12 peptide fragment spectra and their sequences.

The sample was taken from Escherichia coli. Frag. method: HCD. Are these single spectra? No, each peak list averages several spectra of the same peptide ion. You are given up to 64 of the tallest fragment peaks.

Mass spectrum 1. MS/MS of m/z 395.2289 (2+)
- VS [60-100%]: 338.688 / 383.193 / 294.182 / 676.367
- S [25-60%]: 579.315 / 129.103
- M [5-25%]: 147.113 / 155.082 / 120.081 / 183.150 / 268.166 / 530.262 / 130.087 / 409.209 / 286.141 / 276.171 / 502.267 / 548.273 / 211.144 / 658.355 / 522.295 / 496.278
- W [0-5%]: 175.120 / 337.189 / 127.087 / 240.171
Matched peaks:
| m/z | ion |
|---|---|
| 120.081 | Imm-F |
| 127.087 | int. PG-CO |
| 129.103 | y1-H2O |
| 130.087 | y1-NH3 |
| 147.113 | y1 |
| 155.082 | int. PG |
| 183.150 | a2 |
| 211.144 | b2 |
| 240.171 | a3 |
| 268.166 | b3 |
| 276.171 | y2-H2O |
| 286.141 | int. GLD |
| 294.182 | y2 |
| 338.688 | y6 2+ |
| 383.193 | int. PGLD |
| 409.209 | y3 |
| 496.278 | b5 |
| 522.295 | y4 |
| 530.262 | int. PGLDF |
| 579.315 | y5 |
| 658.355 | y6-H2O |
| 676.367 | y6 |
Possible peptides:
#1 IPGLDFK, 99%

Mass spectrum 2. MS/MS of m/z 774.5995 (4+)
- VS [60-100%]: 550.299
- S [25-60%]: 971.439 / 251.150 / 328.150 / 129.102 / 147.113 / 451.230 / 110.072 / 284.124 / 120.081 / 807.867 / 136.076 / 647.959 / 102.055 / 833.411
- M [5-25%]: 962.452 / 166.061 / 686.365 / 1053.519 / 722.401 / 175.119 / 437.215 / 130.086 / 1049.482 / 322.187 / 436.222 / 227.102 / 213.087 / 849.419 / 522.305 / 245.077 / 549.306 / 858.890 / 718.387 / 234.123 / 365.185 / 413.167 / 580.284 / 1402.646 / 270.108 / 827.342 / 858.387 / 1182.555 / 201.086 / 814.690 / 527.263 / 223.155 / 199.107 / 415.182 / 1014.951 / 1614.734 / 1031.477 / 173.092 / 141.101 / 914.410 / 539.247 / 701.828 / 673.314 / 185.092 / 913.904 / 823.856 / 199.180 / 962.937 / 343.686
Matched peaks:
| m/z | ion |
|---|---|
| 102.055 | Imm-E |
| 110.072 | Imm-H |
| 120.081 | Imm-F |
| 136.076 | Imm-Y |
| 223.155 | a2 |
| 251.150 | b2 |
| 284.124 | int. PAD |
| 322.187 | b3 |
| 413.167 | int. PADE |
| 437.215 | int. HAEV |
| 451.230 | b4 |
| 522.305 | a5 |
| 527.263 | y9 2+ |
| 550.299 | b5 |
| 701.828 | y12 2+ |
| 718.387 | b7 |
| 833.411 | b8 |
| 962.452 | b9 |
| 1014.951 | y18-H2O 2+ |
| 1031.477 | b10-H2O |
| 1049.482 | b10 |
| 1053.519 | y9 |
| 1402.646 | y12 |
Possible peptides:
#1 IHAEVPADESPEMTEGYEGFYHLASMKG, 90%

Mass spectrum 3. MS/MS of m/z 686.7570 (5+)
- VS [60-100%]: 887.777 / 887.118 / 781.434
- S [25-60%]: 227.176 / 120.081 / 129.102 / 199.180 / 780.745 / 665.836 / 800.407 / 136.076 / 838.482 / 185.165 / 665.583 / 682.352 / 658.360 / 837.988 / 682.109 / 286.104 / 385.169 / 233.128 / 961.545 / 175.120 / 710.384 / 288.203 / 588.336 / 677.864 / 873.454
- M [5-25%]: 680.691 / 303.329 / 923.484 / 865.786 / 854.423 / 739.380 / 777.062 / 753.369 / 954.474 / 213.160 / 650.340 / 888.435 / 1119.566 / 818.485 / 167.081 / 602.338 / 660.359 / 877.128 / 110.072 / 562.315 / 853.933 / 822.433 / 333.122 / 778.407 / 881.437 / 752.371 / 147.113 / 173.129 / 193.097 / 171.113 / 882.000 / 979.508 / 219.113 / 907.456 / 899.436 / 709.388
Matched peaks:
| m/z | ion |
|---|---|
| 110.072 | Imm-H |
| 136.076 | Imm-Y |
| 175.120 | y1 |
| 199.180 | a2 |
| 227.176 | b2 |
| 333.122 | int. TC[Carbamidomethyl]A |
| 562.315 | y9 2+ |
| 658.360 | b6 |
| 800.407 | y21 3+ |
| 853.933 | y14 2+ |
| 854.423 | y14 2+ iso1 |
| 873.454 | y7 |
| 887.118 | y23 3+ |
Possible peptides:
#1 ILVTC[Carbamidomethyl]ALPYANGSIHLGHM[Oxidation]LEHIQADVWVR, 90%

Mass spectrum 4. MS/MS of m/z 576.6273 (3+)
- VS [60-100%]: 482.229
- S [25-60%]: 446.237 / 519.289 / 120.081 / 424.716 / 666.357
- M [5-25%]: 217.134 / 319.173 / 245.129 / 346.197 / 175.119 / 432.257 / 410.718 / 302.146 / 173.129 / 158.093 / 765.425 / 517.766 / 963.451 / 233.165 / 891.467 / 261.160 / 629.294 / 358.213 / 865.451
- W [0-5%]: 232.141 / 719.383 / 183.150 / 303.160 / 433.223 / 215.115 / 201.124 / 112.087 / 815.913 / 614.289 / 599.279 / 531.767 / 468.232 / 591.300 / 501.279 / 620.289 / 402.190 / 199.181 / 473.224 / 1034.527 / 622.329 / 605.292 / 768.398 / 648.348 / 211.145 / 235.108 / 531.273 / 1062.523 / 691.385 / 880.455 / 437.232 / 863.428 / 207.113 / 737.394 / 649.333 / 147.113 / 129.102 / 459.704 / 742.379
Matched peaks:
| m/z | ion |
|---|---|
| 112.087 | Imm-R-NH3 |
| 120.081 | Imm-F |
| 158.093 | y1-NH3 |
| 175.119 | y1 |
| 233.165 | a2 |
| 261.160 | b2 |
| 346.197 | y6-NH3 2+ |
| 622.329 | b5 |
| 691.385 | y6-NH3 |
| 765.425 | y7 |
| 863.428 | y8-NH3 |
| 880.455 | y8 |
| 963.451 | b8 |
Possible peptides:
#1 IFM[Oxidation]ITEPDGTFITAR, 90%

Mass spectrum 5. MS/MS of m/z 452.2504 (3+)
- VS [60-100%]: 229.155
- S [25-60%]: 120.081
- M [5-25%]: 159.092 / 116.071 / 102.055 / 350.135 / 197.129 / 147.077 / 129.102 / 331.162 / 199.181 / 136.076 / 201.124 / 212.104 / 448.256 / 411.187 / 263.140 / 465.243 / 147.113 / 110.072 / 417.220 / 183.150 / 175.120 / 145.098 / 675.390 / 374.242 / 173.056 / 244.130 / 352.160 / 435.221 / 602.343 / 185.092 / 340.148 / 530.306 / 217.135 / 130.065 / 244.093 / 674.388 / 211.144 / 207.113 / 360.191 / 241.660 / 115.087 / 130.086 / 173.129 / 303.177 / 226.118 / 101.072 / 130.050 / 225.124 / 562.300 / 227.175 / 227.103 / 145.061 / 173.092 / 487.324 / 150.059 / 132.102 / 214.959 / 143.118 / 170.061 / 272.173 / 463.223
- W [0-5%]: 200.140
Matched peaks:
| m/z | ion |
|---|---|
| 102.055 | Imm-E |
| 129.102 | y1-H2O |
| 130.086 | y1-NH3 |
| 147.113 | y1 |
| 159.092 | Imm-W |
| 199.181 | a2 |
| 227.175 | b2 |
| 374.242 | y3 |
| 487.324 | y4 |
Possible peptides:
#1 IIWPENDINLK, 90%

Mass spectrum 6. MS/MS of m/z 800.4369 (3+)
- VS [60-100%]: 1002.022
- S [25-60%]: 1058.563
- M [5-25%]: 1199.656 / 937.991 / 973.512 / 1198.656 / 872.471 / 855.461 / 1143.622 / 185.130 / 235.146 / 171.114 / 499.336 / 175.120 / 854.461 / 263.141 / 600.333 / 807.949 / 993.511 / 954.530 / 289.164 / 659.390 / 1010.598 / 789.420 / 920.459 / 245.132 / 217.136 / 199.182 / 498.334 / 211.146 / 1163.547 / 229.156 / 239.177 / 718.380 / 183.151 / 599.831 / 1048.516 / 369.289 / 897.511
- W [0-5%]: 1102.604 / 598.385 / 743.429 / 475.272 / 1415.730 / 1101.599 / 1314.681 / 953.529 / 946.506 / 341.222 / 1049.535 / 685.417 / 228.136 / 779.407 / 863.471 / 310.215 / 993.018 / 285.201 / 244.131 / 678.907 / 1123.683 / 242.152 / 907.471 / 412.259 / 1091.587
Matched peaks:
| m/z | ion |
|---|---|
| 171.114 | b2 |
| 175.120 | y1 |
| 242.152 | int. IGA |
| 244.131 | int. DK |
| 289.164 | y2 |
| 341.222 | int. GIIG |
| 659.390 | y5 |
| 678.907 | y11 2+ |
| 743.429 | y12 2+ |
| 807.949 | y13 2+ |
| 863.471 | y14-H2O 2+ |
| 872.471 | y14 2+ |
| 937.991 | y15 2+ |
| 973.512 | y16 2+ |
| 993.018 | y17-H2O 2+ |
| 993.511 | y17-NH3 2+ |
| 1002.022 | y17 2+ |
| 1058.563 | y18 2+ |
| 1143.622 | y20 2+ |
Possible peptides:
#1 IGIIGAMEEEVTLLRDKIENR, 99%

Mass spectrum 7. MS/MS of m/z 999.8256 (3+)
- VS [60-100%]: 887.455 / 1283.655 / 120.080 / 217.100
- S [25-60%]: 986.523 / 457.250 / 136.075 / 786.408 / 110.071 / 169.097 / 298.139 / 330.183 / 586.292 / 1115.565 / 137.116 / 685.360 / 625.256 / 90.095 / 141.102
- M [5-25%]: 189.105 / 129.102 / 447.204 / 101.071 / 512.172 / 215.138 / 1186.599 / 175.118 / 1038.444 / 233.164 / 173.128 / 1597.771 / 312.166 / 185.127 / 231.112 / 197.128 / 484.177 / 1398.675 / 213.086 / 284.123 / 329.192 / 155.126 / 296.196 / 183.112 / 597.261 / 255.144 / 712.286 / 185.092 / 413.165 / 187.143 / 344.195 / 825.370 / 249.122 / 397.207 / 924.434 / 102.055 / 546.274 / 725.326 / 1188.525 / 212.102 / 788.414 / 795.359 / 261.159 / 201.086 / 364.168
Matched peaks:
| m/z | ion |
|---|---|
| 101.071 | Imm-Q |
| 102.055 | Imm-E |
| 110.071 | Imm-H |
| 120.080 | Imm-F |
| 141.102 | int. PA-CO |
| 169.097 | int. PA |
| 175.118 | y1 |
| 185.092 | int. DP-CO |
| 189.105 | a2 |
| 201.086 | int. AE |
| 213.086 | int. DP |
| 217.100 | b2 |
| 231.112 | int. FT-H2O |
| 233.164 | int. LF-CO |
| 249.122 | int. FT |
| 255.144 | y2-NH3 |
| 261.159 | int. LF |
| 284.123 | int. DPA |
| 298.139 | int. PAE |
| 329.192 | y3 |
| 330.183 | b3 |
| 364.168 | int. CLF |
| 397.207 | int. PAEV |
| 413.165 | int. DPAE |
| 457.250 | y5 |
| 586.292 | y6 |
| 685.360 | y7 |
| 786.408 | y8 |
| 887.455 | y9 |
| 986.523 | y10 |
| 1115.565 | y11 |
| 1186.599 | y12 |
| 1188.525 | b11 |
| 1283.655 | y13 |
| 1398.675 | y14 |
| 1597.771 | y16 |
Possible peptides:
#1 ICLFTVSDDGHLVAQDPAEVTTVEGAGPR, 99%

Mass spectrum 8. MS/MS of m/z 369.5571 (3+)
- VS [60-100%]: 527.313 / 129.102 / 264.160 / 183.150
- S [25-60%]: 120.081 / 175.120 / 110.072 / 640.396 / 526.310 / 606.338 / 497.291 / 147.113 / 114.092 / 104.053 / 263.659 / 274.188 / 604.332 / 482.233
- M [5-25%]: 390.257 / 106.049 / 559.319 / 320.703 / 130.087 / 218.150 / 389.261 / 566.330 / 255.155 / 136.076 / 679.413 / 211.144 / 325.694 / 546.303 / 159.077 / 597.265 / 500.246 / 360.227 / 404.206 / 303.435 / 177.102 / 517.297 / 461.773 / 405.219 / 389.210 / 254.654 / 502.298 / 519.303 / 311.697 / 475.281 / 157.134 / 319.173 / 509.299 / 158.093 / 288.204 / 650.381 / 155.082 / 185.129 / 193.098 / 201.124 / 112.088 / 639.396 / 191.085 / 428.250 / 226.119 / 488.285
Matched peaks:
| m/z | ion |
|---|---|
| 120.081 | Imm-F |
| 129.102 | y1-H2O |
| 130.087 | y1-NH3 |
| 147.113 | y1 |
| 157.134 | a2 |
| 185.129 | b2 |
| 428.250 | b4 |
| 461.773 | y8 2+ |
| 488.285 | y9-H2O 2+ |
| 497.291 | y9 2+ |
| 566.330 | y5 |
| 679.413 | y6 |
Possible peptides:
#1 IADKISGFKK, 99%

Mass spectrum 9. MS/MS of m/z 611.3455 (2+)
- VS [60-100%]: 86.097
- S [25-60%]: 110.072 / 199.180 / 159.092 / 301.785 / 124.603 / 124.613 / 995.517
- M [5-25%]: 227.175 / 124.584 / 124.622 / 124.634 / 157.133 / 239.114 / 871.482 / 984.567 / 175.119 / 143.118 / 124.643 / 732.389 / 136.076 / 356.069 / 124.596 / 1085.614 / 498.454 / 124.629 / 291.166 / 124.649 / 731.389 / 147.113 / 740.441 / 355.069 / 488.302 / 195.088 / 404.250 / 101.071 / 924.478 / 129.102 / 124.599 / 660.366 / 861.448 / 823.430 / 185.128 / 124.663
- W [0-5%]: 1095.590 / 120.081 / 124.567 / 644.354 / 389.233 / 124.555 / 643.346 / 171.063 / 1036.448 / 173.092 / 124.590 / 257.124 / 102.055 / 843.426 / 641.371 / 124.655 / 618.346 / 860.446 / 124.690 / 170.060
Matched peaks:
| m/z | ion |
|---|---|
| 86.097 | Imm-L/I |
| 101.071 | Imm-Q |
| 129.102 | y1-H2O |
| 136.076 | Imm-Y |
| 147.113 | y1 |
| 199.180 | a2 |
| 227.175 | b2 |
| 291.166 | y3 |
| 404.250 | y4 |
| 643.346 | y6-NH3 |
| 660.366 | y6 |
| 823.430 | y7 |
| 924.478 | y8 |
| 995.517 | y9 |
Possible peptides:
#1 IIATYQQLSGK, 99%

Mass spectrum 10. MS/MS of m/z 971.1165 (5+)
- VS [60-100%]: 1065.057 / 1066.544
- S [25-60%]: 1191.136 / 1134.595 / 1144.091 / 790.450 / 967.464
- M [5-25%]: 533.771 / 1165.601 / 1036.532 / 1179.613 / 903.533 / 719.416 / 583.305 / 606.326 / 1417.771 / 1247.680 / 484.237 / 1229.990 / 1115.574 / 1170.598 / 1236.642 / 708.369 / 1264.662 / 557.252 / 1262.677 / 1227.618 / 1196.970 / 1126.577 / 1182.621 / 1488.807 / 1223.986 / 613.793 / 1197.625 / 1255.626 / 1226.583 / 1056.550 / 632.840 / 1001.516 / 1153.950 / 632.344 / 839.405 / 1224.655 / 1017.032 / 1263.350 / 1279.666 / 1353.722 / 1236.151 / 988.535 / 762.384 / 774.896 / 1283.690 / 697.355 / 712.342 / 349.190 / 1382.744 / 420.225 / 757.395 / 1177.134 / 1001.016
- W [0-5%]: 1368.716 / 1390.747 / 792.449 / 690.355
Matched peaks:
| m/z | ion |
|---|---|
| 349.190 | y3 |
| 420.225 | y4 |
| 484.237 | b8 2+ |
| 533.771 | b9 2+ |
| 583.305 | b10 2+ |
| 606.326 | y6 |
| 632.840 | b11 2+ |
| 690.355 | b6-H2O |
| 697.355 | b12 2+ |
| 708.369 | b6 |
| 719.416 | y7 |
| 774.896 | b14-NH3 2+ |
| 790.450 | y8 |
| 839.405 | b7 |
| 903.533 | y9 |
| 967.464 | b8 |
| 1001.016 | b18 2+ |
| 1001.516 | b18 2+ iso1 |
| 1036.532 | b19 2+ |
| 1056.550 | y21-NH3 2+ |
| 1065.057 | y21 2+ |
| 1066.544 | b9 |
| 1115.574 | y22 2+ |
| 1134.595 | b21 2+ |
| 1144.091 | y23 2+ |
| 1165.601 | b10 |
| 1170.598 | y24-H2O 2+ |
| 1179.613 | y24 2+ |
| 1182.621 | b22-NH3 2+ |
| 1191.136 | b22 2+ |
| 1236.151 | y25 2+ |
| 1236.642 | y25 2+ iso1 |
| 1247.680 | b23 2+ |
| 1262.677 | y38 3+ |
| 1264.662 | b11 |
| 1283.690 | y26-H2O 2+ |
| 1353.722 | b26-NH3 2+ |
| 1390.747 | y28 2+ |
| 1417.771 | y14 |
| 1488.807 | y15 |
Possible peptides:
#1 IHNLETMQVVVETAANLHAPVIIAGTPGTFTHAGTENLLALVSAMAK, 99%

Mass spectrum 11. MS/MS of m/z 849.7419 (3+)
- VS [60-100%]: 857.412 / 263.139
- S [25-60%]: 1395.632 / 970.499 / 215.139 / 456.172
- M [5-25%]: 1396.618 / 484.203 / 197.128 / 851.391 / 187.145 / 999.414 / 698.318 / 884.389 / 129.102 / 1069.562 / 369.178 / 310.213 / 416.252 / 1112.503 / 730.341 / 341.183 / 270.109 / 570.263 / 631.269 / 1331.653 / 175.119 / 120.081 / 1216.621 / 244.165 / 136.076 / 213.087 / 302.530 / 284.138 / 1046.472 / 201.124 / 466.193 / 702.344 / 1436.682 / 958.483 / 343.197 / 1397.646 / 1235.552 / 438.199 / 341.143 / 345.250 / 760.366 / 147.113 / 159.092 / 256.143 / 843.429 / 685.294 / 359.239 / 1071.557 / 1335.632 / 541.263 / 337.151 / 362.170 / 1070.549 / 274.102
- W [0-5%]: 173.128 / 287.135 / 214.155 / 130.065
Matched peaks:
| m/z | ion |
|---|---|
| 159.092 | Imm-W |
| 175.119 | y1 |
| 187.145 | a2 |
| 197.128 | b2-H2O |
| 215.139 | b2 |
| 287.135 | y2-NH3 |
| 310.213 | b3-H2O |
| 341.143 | int. PQD |
| 343.197 | int. TLQ |
| 456.172 | int. PQDD |
| 570.263 | y4 |
| 685.294 | y5 |
| 698.318 | y11 2+ |
| 884.389 | y7 |
| 999.414 | y8 |
| 1046.472 | y17 2+ |
| 1112.503 | y9 |
| 1395.632 | y11 |
| 1396.618 | y11 iso1 |
Possible peptides:
#1 ITLQPQDDIQPWLDAQDEHER, 90%

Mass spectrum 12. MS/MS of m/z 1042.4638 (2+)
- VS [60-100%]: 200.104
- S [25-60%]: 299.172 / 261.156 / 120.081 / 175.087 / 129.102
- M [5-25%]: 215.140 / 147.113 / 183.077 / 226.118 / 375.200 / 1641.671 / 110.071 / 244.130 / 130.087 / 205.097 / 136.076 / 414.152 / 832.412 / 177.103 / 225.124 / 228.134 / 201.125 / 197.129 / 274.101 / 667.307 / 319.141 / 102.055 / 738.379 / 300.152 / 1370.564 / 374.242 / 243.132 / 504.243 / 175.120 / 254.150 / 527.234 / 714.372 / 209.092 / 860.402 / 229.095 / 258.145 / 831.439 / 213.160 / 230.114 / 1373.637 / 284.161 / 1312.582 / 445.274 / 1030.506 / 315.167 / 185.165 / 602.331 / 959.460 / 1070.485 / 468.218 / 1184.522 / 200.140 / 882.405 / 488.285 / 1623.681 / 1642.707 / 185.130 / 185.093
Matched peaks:
| m/z | ion |
|---|---|
| 102.055 | Imm-E |
| 129.102 | y1-H2O |
| 130.087 | y1-NH3 |
| 136.076 | Imm-Y |
| 147.113 | y1 |
| 201.125 | a2 |
| 229.095 | int. GGN |
| 244.130 | y2-NH3 |
| 261.156 | y2 |
| 300.152 | int. IEG |
| 375.200 | y4 |
| 504.243 | y5 |
| 527.234 | y10-NH3 2+ |
| 667.307 | y6 |
| 882.405 | b8-H2O |
| 1070.485 | y10 |
| 1184.522 | y11 |
Possible peptides:
#1 IDDIEGAWNSSTQYEGGNK, 90%